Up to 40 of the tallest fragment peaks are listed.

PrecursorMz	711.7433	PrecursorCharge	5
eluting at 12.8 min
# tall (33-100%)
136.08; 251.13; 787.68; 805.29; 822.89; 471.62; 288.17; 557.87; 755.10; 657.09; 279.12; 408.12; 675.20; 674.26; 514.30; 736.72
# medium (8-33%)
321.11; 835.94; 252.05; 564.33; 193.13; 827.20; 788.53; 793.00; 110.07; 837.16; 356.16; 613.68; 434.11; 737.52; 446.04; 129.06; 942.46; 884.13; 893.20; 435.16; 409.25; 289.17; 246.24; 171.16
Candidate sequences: {"MFEIKKIC(+57.02)C(+57.02)IGAGYVGGPTC(+57.02)SVIAHMC(+57.02)PEIR": "99%"}
Formula: C153H248N42O43S6 | Monoisotopic mass: 3553.6835 Da | Precursor error: -0.9 ppm | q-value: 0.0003 | Measured neutral mass: 3553.680 Da
Annotation:
mz,ion
288.17,y2
514.30,y4
674.26,y5
805.29,y6
657.09,y11^2+
893.20,y16^2+
279.12,b2
408.12,b3
446.04,b7^2+
755.10,b13^2+
251.13,a2
835.94,y23^3+ or y14^2+
942.46,y7 or y17^2+
110.07,immonium H
136.08,immonium Y
409.25,b3 isotope

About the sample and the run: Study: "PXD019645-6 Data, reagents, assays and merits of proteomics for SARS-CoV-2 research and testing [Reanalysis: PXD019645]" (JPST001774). Peptides were generated by digestion with trypsin. Acquisition was done on Orbitrap Fusion Lumos. The fragment scans are low resolution (about ±0.5 m/z).